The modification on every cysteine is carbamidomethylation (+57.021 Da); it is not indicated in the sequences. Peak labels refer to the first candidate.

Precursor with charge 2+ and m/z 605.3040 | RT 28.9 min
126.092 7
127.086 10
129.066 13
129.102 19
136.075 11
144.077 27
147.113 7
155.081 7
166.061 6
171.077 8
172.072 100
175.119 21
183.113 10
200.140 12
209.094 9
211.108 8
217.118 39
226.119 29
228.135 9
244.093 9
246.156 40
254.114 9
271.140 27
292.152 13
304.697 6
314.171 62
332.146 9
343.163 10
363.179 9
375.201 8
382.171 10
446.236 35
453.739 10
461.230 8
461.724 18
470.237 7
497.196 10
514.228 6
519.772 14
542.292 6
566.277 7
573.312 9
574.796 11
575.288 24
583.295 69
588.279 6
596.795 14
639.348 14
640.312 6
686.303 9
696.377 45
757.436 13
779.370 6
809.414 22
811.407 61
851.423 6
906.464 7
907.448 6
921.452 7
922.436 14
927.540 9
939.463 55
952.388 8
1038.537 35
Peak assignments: y1 175.119 | y2 246.156 | y3 375.201 | y4 446.236 | y5 583.295 | y5^2+ 292.152 | y6 696.377 | y7 811.407 | y8 939.463 | y8^2+ 470.237 | y9 1038.537 | y9^2+ 519.772 | b1 172.072 | b2 271.140 | b4 514.228 | y8-H2O 921.452 | y8-NH3 922.436 | y8-H2O^2+ 461.230 | y8-NH3^2+ 461.724 | b2-NH3 254.114 | b3-NH3 382.171 | b4-NH3 497.196 | a1 144.077 | prec-NH3^2+ 596.795 | int(VQ-CO) 200.140 | int(VQ) 228.135 | int(QD) 244.093 | int(VQD) 343.163
Candidates:
* [Carbamyl]-QVQDIHAEAR: 85%
* something unlisted: 15%
Chemical formula: C49H80N18O18; Theoretical neutral mass: 1208.5898 Da; Mass error: +3.0 ppm; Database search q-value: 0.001; Source protein: Protein vip1 (vip1, A0ABP0D157); Residues: 201-210; Neutral mass: 1208.593 Da

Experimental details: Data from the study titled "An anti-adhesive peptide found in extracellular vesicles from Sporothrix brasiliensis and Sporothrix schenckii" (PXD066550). Source species: Sporothrix sp. Protease: trypsin. Setup: Orbitrap Exploris 480, HCD.